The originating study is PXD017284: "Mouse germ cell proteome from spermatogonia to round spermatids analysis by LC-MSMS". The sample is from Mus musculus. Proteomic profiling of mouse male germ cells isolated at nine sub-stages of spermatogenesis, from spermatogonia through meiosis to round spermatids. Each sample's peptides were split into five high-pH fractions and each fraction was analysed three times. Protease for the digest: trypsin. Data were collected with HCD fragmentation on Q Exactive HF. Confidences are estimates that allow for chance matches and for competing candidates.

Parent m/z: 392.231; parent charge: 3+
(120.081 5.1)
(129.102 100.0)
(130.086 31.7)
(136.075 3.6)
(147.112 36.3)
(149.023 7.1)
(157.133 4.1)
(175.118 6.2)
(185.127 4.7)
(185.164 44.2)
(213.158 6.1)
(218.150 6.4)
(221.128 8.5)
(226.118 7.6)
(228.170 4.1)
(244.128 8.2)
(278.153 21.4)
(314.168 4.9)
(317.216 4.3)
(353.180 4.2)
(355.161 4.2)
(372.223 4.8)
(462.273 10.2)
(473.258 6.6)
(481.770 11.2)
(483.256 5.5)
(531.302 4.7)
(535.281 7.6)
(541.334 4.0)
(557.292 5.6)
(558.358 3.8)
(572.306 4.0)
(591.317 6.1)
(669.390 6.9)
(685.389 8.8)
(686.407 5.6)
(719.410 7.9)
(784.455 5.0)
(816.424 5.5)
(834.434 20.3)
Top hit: LVKDKEALMK, 0.99
Formula: C52H95N13O15S
Explained intensity: 76%
Bond coverage: 9 of 9
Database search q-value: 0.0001
Stretches of unproven order: none
Peak assignments: y1-H2O = 129.102, y1-NH3 = 130.086, y1 = 147.112, int. AL-CO = 157.133, int. AL = 185.127, a2 = 185.164, b2 = 213.158, int. VK = 228.170, int. KD = 244.128, y2 = 278.153, int. EAL = 314.168, int. KDK = 372.223, y4 = 462.273, y8-NH3^2 = 473.258, y8^2 = 481.770, y9^2 = 531.302, y5 = 591.317, y6 = 719.410, b7 = 784.455, y7-H2O = 816.424, y7 = 834.434